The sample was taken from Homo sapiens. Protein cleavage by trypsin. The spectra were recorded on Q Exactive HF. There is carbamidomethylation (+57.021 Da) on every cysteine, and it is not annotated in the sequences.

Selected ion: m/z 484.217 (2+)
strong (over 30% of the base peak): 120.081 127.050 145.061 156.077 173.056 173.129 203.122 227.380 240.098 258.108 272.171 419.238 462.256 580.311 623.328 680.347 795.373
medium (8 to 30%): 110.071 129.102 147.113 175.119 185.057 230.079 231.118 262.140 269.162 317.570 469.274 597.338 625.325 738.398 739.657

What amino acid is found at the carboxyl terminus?
Arginine [R].

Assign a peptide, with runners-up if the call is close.
GDDGGFFPR (firm)

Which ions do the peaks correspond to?
y6 (680.347), y2 (272.171), y7 (795.373), Imm-F (120.081), b2 (173.056), y3 (419.238), a2 (145.061), y5 (623.328), y1 (175.119)

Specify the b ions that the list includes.
b2.

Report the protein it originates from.
Transmembrane 9 superfamily member 1 (TM9SF1, O15321), residues 222 to 230.

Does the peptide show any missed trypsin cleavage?
No site was missed.